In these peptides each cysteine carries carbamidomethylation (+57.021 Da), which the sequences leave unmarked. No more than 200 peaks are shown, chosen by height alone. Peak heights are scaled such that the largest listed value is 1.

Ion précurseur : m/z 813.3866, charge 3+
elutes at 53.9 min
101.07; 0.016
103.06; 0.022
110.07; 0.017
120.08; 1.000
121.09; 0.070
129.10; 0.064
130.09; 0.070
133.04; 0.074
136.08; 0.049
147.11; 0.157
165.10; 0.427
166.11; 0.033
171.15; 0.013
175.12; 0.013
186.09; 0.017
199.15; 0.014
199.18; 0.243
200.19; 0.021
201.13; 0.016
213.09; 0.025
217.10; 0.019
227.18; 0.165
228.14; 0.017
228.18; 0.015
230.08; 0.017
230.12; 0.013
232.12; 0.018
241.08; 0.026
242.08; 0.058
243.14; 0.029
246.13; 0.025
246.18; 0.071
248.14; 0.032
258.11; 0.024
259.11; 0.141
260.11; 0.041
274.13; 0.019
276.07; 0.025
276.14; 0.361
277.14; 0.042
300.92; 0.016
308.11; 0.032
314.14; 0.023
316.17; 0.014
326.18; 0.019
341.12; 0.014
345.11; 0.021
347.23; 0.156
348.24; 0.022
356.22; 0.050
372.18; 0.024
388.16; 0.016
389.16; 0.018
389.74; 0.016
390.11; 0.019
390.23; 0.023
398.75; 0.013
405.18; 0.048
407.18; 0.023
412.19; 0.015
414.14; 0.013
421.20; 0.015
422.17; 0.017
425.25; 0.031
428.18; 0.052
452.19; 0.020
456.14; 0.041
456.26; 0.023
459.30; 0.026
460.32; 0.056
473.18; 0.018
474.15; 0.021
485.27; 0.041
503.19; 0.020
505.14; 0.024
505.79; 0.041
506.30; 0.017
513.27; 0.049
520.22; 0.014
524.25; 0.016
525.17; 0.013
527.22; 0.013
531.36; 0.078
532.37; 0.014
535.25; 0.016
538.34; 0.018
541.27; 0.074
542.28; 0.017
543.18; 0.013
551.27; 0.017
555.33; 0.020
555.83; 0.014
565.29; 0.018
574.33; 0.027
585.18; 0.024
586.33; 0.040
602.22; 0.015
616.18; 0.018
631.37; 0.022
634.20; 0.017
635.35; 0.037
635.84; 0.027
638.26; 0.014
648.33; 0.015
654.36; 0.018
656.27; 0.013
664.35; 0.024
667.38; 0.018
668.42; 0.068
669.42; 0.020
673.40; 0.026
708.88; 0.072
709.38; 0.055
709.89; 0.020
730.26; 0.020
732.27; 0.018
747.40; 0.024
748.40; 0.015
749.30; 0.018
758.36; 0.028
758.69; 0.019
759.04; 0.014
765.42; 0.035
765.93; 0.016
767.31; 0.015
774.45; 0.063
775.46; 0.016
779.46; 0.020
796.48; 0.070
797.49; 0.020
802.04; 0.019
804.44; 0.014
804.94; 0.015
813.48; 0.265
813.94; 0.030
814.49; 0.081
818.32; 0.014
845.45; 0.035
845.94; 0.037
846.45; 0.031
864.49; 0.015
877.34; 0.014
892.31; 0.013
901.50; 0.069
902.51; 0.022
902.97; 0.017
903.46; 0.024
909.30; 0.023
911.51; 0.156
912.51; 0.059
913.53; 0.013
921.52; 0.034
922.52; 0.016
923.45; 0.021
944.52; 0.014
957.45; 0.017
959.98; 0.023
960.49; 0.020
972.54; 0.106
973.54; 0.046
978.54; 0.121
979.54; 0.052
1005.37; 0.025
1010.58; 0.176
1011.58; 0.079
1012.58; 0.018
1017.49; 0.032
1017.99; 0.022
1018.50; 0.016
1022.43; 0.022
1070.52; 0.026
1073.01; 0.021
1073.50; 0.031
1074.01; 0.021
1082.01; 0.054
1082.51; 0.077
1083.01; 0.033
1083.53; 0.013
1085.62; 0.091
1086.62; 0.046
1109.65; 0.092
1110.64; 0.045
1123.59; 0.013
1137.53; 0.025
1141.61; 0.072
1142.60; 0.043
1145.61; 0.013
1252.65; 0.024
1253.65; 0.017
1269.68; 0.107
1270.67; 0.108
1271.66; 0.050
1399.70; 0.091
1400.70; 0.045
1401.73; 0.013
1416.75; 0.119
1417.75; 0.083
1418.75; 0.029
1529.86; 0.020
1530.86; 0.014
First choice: FQEDNDCIFCVVDQHAITVK 99%
Molecular formula: C105H160N28O35S2
Error: +13.8 ppm
Share of listed intensity explained: 52%
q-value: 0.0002
Order not fixed by the main ion series: F1-Q2, N5-D6
Ion assignments:
imm F 120.08
b2 276.14
y9 1010.58
y1 147.11
y8 911.51
y3 347.23
b2-NH3 259.11
y12 1416.75
y11 1269.68
y10 1109.65
y12 iso1 1417.75
y9 iso1 1011.58
y5 531.36
y18 2+ iso1 1082.51
imm C(cam) 133.04
y12 2+ 708.88
y2 246.18
y1-NH3 130.09
imm F iso1 121.09
y7 796.48
y6 668.42
y1-H2O 129.10
y8 iso1 912.51
y4 460.32
y12 2+ iso1 709.38
y18 2+ 1082.01
b3 405.18
y10 iso1 1110.64
b2 iso1 277.14
y9 2+ 505.79
y11 2+ 635.35
y13 2+ 765.42
y14 2+ 845.45
y18 2+ iso2 1083.01
a2 248.14
internal FC 308.11
y17 2+ 1017.49
y18-NH3 2+ 1073.50
y12 iso2 1418.75
internal DC 276.07
internal CI-CO 246.13
b8-NH3 1005.37
y19-NH3 2+ 1137.53
y11-NH3 1252.65
internal DNDC 505.14
internal QE 258.11
internal FCV 407.18
y8 2+ 456.26
y16 2+ 959.98
y7-NH3 2+ 390.23
y17 2+ iso1 1017.99
y3 iso1 348.24
internal DND 345.11
y18-H2O 2+ 1073.01
y18-NH3 2+ iso1 1074.01
y10 2+ 555.33
y6 iso1 669.42
y7 iso1 797.49
y12 2+ iso2 709.89
internal DQHA 452.19
internal CI 274.13
internal NDC 390.11
y9 iso2 1012.58
internal DN 230.08
imm H 110.07
y9 2+ iso1 506.30
y11-NH3 iso1 1253.65
imm Q 101.07
b3-NH3 388.16
y7-H2O 2+ 389.74
internal TV 201.13
internal VV 199.15
b4 520.22
y7 2+ 398.75
internal QE-CO 230.12
internal VV-CO 171.15
Further peaks fit a co-eluting peptide: IIEEYGFTVDNVVK [z=2] - b2 227.18, b3 356.22, y4 459.30, b4 485.27, y5 574.33, b5 648.33, y6 673.40, y7 774.45, y8 921.52, y9 978.54, y10 1141.61, y12 1399.70

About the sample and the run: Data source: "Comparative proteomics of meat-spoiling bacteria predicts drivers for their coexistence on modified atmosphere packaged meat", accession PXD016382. Experimental condition: material: bacterial cells; medium: meat simulation medium; time: exponential growth phase. Peptides were generated by digestion with trypsin. The spectra come from Q Exactive HF-X, and fragmentation was by HCD.